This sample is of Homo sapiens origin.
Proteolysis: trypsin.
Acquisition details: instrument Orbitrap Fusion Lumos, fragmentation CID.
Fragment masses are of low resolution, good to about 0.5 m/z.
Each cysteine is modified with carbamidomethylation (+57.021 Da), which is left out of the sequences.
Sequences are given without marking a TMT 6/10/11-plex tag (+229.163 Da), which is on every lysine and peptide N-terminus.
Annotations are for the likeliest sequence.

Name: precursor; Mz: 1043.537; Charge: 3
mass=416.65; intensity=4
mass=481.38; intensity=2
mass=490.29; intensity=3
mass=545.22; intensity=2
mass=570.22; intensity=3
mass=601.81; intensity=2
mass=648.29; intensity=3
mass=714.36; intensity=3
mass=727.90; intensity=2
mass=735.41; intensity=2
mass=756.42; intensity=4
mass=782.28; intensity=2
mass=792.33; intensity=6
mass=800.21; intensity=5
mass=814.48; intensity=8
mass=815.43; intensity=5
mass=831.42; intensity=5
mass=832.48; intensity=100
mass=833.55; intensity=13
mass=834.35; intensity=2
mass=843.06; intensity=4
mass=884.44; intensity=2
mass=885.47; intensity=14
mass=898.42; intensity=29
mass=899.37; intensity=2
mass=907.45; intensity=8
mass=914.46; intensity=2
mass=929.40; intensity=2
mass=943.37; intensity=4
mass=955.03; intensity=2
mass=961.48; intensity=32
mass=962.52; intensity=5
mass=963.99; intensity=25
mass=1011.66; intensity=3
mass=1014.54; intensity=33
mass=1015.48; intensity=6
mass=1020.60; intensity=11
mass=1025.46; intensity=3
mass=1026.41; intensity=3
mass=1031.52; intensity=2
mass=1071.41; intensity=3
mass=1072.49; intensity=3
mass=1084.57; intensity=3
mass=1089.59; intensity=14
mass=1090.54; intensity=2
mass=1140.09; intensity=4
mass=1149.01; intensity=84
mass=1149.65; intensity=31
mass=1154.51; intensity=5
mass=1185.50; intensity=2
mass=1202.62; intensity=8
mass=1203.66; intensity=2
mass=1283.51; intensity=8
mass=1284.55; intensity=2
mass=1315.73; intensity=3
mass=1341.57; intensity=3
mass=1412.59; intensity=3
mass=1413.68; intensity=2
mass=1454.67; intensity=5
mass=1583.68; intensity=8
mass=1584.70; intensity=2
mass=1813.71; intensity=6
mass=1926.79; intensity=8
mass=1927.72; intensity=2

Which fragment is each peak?
490.29: y2, 648.29: y4, 735.41: y5, 832.48: y6, 416.65: y6++, 961.48: y7, 1089.59: y8, 545.22: y8++, 1202.62: y9, 601.81: y9++, 1315.73: y10, 756.42: b5, 885.47: b6, 1014.54: b7, 1341.57: b10, 1454.67: b11, 1583.68: b12, 792.33: b12++, 843.06: b13++, 1813.71: b14, 907.45: b14++, 1926.79: b15, 963.99: b15++, 1020.60: b16++, 1084.57: b17++, 1149.01: b18++, 814.48: y6-H2O, 1072.49: y8-NH3, 898.42: b14-H2O++, 955.03: b15-H2O++, 1011.66: b16-H2O++, 1140.09: b18-H2O++, 833.55: y6 13C, 962.52: y7 13C, 1015.48: b7 13C, 1090.54: y8 13C, 1203.66: y9 13C, 1584.70: b12 13C, 1927.72: b15 13C

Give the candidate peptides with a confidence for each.
LEGNLEEPDDLETEILQEPSGTNK
Probability: 99%

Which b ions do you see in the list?
b5, b6, b7, b10, b11, b12, b13, b14, b15, b16, b17 and b18.

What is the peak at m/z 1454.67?
m/z 1454.67 is due to b11, that is, the first 11 residues (LEGNLEEPDDL), charge 1+.

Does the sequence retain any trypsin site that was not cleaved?
No missed sites.